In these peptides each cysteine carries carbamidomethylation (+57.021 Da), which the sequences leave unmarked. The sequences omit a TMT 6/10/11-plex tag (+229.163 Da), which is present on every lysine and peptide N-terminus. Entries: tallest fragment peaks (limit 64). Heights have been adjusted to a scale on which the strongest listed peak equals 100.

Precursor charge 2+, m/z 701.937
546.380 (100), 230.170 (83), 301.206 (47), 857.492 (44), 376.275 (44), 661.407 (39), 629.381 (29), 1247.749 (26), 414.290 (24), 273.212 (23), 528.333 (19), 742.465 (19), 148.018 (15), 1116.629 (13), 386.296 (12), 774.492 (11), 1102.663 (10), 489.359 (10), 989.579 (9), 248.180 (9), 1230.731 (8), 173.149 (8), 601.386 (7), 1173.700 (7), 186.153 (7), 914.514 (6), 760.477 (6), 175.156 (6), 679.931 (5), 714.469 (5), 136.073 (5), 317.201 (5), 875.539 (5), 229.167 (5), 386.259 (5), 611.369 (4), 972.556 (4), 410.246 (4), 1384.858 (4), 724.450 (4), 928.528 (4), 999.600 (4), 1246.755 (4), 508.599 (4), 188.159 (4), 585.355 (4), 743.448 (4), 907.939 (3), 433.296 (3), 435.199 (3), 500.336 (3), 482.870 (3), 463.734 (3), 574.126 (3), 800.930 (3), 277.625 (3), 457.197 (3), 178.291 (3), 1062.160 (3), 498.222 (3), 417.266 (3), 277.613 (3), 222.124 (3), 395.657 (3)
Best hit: AINTLN[Deamidated]GLK
Confidence: very strong
Other possibilities: none
Modified residues: deamidation on N6; Calculated mass: 1401.8597 Da; Backbone bonds with an ion: 8 of 8; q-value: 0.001; Observed mass: 1401.859 Da; Residues the ladder does not order: none
Identified fragments: y3 at 546.380; whole tag at 230.170; b1 at 301.206; b6 at 857.492; y1 at 376.275; y4 at 661.407; b4 at 629.381; b2 at 414.290; a1 at 273.212; b3 at 528.333; b5 at 742.465; a2 at 386.296; y5 at 774.492; y8 at 1102.663; y2 at 489.359; y7 at 989.579; a4 at 601.386; b7 at 914.514; a5 at 714.469; y6 at 875.539; b4-H2O at 611.369; y7-NH3 at 972.556; b5-H2O at 724.450; a3 at 500.336

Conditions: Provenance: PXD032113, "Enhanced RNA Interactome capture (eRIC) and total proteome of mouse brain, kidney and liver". Organism of origin: Mus musculus. Sample details: strain: C57BL/6J; genotype: wild type. The proteins had been digested by trypsin. Instrument of acquisition: Orbitrap Fusion Lumos.